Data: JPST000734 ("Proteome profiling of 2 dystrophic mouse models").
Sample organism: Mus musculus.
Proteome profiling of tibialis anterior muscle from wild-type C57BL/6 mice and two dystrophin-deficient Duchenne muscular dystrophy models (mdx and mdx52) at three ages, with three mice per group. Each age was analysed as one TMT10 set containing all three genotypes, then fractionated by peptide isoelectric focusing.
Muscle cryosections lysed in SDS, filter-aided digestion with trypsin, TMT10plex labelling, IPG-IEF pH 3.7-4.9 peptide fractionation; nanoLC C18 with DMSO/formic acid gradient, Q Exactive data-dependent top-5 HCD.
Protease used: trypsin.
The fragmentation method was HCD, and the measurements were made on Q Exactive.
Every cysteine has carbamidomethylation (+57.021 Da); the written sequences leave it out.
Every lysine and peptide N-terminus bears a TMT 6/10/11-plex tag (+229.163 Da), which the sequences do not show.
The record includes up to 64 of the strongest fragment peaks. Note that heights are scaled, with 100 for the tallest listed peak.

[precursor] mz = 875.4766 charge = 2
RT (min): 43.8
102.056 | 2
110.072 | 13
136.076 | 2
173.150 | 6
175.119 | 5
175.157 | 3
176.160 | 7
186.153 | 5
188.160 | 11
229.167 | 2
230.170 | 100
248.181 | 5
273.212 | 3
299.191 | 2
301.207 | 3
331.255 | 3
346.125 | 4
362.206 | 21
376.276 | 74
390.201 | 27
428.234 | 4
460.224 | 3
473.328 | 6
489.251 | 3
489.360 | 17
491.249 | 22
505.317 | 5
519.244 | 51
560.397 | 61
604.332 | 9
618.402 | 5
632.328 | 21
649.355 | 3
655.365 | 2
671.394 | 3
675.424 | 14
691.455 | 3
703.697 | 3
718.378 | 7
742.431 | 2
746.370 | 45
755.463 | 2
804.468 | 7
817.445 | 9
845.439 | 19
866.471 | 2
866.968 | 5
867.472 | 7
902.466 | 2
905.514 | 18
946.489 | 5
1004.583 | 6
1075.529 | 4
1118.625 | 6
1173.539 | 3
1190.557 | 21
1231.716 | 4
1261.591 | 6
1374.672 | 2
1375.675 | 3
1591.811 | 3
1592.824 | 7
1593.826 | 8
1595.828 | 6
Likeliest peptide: CELNVTEDALK
How sure: secure
Molecular formula: C69[13C]8H130N16[15N]2O25S | Explained intensity: 81% | Backbone bonds with an ion: 10 of 10 | Taxon: Mus musculus | Observed mass: 1748.939 Da | Stretches of unproven order: none
Assigned peaks: tag ion 230.170, y1+ 376.276, y3+ 560.397, b2+ 519.244, b4+ 746.370, b1+ 390.201, a2+ 491.249, b3+ 632.328, a1+ 362.206, b8+ 1190.557, b5+ 845.439, y6+ 905.514, y2+ 489.360, y4+ 675.424, a3+ 604.332, a5+ 817.445, y5+ 804.468, precursor-NH3++ isotope 867.472, a4+ 718.378, y8+ 1118.625, y7+ 1004.583, b9+ 1261.591, precursor-NH3++ 866.968, b6+ 946.489, y9+ 1231.716, b7+ 1075.529, internal TED 346.125, b10+ isotope 1375.675, b8-NH3+ 1173.539, precursor-H2O++ 866.471, imm. E 102.056, b10+ 1374.672